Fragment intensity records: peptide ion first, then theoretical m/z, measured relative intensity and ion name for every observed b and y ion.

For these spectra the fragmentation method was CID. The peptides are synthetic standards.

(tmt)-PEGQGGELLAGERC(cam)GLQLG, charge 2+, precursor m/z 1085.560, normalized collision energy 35
BEGIN PEAKS
(456.266 | 30) "b2"
(487.287 | 1) "y5"
(513.287 | 7) "b3"
(530.764 | 4) "y10^2"
(587.306 | 2) "y11^2"
(641.346 | 17) "b4"
(647.318 | 3) "y6"
(698.367 | 10) "b5"
(755.389 | 9) "b6"
(762.404 | 12) "b13^2"
(765.391 | 2) "y15^2"
(803.419 | 38) "y7"
(829.420 | 3) "y16^2"
(842.420 | 7) "b14^2"
(857.931 | 2) "y17^2"
(870.930 | 12) "b15^2"
(884.431 | 48) "b7"
(927.472 | 23) "b16^2"
(932.462 | 7) "y8"
(989.483 | 34) "y9"
(991.502 | 100) "b17^2"
(997.515 | 35) "b8"
(1048.044 | 46) "b18^2"
(1060.520 | 32) "y10"
(1110.599 | 40) "b9"
(1173.604 | 19) "y11"
(1181.636 | 37) "b10"
(1238.658 | 7) "b11"
(1286.688 | 45) "y12"
(1367.700 | 35) "b12"
(1415.731 | 6) "y13"
(1472.753 | 12) "y14"
(1523.802 | 4) "b13"
(1529.774 | 24) "y15"
(1657.833 | 6) "y16"
(1714.854 | 66) "y17"
(1740.854 | 1) "b15"
(1843.897 | 4) "y18"
(1853.938 | 4) "b16"
END PEAKS

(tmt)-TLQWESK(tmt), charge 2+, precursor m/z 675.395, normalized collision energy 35
BEGIN PEAKS
(331.218 | 59) "b1"
(376.276 | 41) "y1"
(444.302 | 47) "b2"
(463.308 | 97) "y2"
(572.361 | 98) "b3"
(592.350 | 62) "y3"
(758.440 | 47) "b4"
(778.430 | 100) "y4"
(887.482 | 72) "b5"
(906.488 | 47) "y5"
(974.514 | 16) "b6"
(1019.572 | 53) "y6"
END PEAKS

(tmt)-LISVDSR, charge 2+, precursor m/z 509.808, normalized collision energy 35
BEGIN PEAKS
(175.119 | 3) "y1"
(262.151 | 64) "y2"
(343.254 | 4) "b1"
(456.338 | 3) "b2"
(543.370 | 2) "b3"
(563.278 | 1) "y5"
(642.439 | 2) "b4"
(676.362 | 3) "y6"
(757.466 | 100) "b5"
(844.498 | 3) "b6"
END PEAKS

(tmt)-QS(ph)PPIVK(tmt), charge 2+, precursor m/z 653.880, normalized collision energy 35
BEGIN PEAKS
(358.229 | 3) "b1"
(376.276 | 9) "y1"
(475.344 | 3) "y2"
(525.227 | 20) "b2"
(588.428 | 1) "y3"
(622.280 | 11) "b3"
(685.481 | 2) "y4"
(782.534 | 100) "y5"
(832.417 | 3) "b5"
(931.485 | 5) "b6"
(949.532 | 2) "y6"
END PEAKS

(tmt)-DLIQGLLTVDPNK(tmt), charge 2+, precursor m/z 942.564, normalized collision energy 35
BEGIN PEAKS
(345.197 | 6) "b1"
(376.276 | 11) "y1"
(458.281 | 8) "b2"
(490.319 | 3) "y2"
(571.365 | 11) "b3"
(587.371 | 100) "y3"
(699.424 | 11) "b4"
(702.398 | 12) "y4"
(756.445 | 6) "b5"
(801.467 | 6) "y5"
(869.529 | 16) "b6"
(902.514 | 13) "y6"
(982.613 | 17) "b7"
(1015.599 | 10) "y7"
(1083.661 | 7) "b8"
(1128.683 | 3) "y8"
(1182.729 | 5) "b9"
(1185.704 | 9) "y9"
(1297.756 | 77) "b10"
(1313.763 | 5) "y10"
(1426.847 | 2) "y11"
(1508.852 | 1) "b12"
(1539.931 | 2) "y12"
END PEAKS

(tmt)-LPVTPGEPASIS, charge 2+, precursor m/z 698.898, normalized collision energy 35
BEGIN PEAKS
(343.254 | 12) "b1"
(474.256 | 48) "y5"
(539.375 | 50) "b3"
(640.423 | 55) "b4"
(757.373 | 38) "y8"
(858.420 | 52) "y9"
(923.540 | 100) "b7"
(1054.542 | 18) "y11"
(1091.630 | 5) "b9"
(1178.662 | 5) "b10"
END PEAKS

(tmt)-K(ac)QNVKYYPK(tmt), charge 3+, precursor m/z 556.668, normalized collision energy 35
BEGIN PEAKS
(188.642 | 2) "y1^2"
(237.168 | 1) "y2^2"
(318.700 | 1) "y3^2"
(321.692 | 2) "b3^2"
(371.226 | 5) "b4^2"
(376.276 | 20) "y1"
(400.276 | 4) "b1"
(435.274 | 15) "b5^2"
(464.279 | 2) "y5^2"
(473.328 | 100) "y2"
(513.813 | 8) "y6^2"
(516.806 | 38) "b6^2"
(528.334 | 18) "b2"
(570.834 | 3) "y7^2"
(598.337 | 87) "b7^2"
(634.864 | 3) "y8^2"
(636.392 | 21) "y3"
(642.377 | 7) "b3"
(646.864 | 5) "b8^2"
(741.446 | 14) "b4"
(799.455 | 16) "y4"
(869.541 | 3) "b5"
END PEAKS

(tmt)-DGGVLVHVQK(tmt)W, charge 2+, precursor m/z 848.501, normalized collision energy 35
BEGIN PEAKS
(345.197 | 74) "b1"
(402.219 | 3) "b2"
(454.264 | 1) "b7^2"
(459.240 | 5) "b3"
(463.774 | 3) "y5^2"
(503.798 | 2) "b8^2"
(513.308 | 2) "y6^2"
(558.308 | 17) "b4"
(562.355 | 16) "y2"
(567.827 | 3) "b9^2"
(569.850 | 1) "y7^2"
(619.385 | 2) "y8^2"
(647.895 | 6) "y9^2"
(671.393 | 27) "b5"
(676.406 | 17) "y10^2"
(690.414 | 30) "y3"
(746.456 | 70) "b10^2"
(770.461 | 79) "b6"
(789.482 | 33) "y4"
(907.520 | 26) "b7"
(926.541 | 52) "y5"
(1006.588 | 17) "b8"
(1025.609 | 21) "y6"
(1134.647 | 13) "b9"
(1138.693 | 16) "y7"
(1237.762 | 4) "y8"
(1294.783 | 2) "y9"
(1351.805 | 100) "y10"
END PEAKS

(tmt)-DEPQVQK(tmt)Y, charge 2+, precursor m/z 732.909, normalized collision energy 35
BEGIN PEAKS
(345.197 | 43) "b1"
(447.766 | 5) "y5^2"
(474.240 | 58) "b2"
(496.292 | 3) "y6^2"
(539.339 | 21) "y2"
(560.814 | 3) "y7^2"
(571.292 | 4) "b3"
(642.372 | 46) "b7^2"
(667.398 | 27) "y3"
(699.351 | 19) "b4"
(766.466 | 13) "y4"
(798.419 | 17) "b5"
(894.525 | 9) "y5"
(926.478 | 20) "b6"
(991.577 | 100) "y6"
(1120.620 | 21) "y7"
END PEAKS

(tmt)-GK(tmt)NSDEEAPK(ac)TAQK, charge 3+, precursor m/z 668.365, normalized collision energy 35
BEGIN PEAKS
(275.171 | 2) "y2"
(346.208 | 3) "y3"
(357.711 | 1) "y6^2"
(379.750 | 3) "b3^2"
(423.266 | 3) "b4^2"
(447.256 | 7) "y4"
(457.751 | 3) "y8^2"
(480.779 | 52) "b5^2"
(522.272 | 2) "y9^2"
(545.301 | 13) "b6^2"
(579.786 | 1) "y10^2"
(609.822 | 47) "b7^2"
(617.362 | 1) "y5"
(623.302 | 4) "y11^2"
(644.450 | 8) "b2"
(645.341 | 100) "b8^2"
(680.323 | 1) "y12^2"
(693.867 | 6) "b9^2"
(714.414 | 11) "y6"
(758.492 | 2) "b3"
(778.920 | 42) "b10^2"
(785.452 | 9) "y7"
(829.443 | 18) "b11^2"
(845.525 | 2) "b4"
(858.952 | 2) "y13^2"
(864.962 | 11) "b12^2"
(914.494 | 10) "y8"
(928.991 | 23) "b13^2"
(960.551 | 5) "b5"
(1043.537 | 15) "y9"
(1089.594 | 1) "b6"
(1218.637 | 2) "b7"
(1245.596 | 1) "y11"
(1289.674 | 10) "b8"
END PEAKS

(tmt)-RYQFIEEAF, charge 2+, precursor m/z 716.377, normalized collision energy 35
BEGIN PEAKS
(237.123 | 2) "y2"
(386.271 | 3) "b1"
(412.734 | 4) "b4^2"
(469.276 | 9) "b5^2"
(533.798 | 50) "b6^2"
(549.335 | 2) "b2"
(598.319 | 82) "b7^2"
(608.293 | 2) "y5"
(633.838 | 100) "b8^2"
(824.462 | 5) "b4"
(937.546 | 10) "b5"
(1066.588 | 9) "b6"
(1195.631 | 6) "b7"
(1266.668 | 3) "b8"
END PEAKS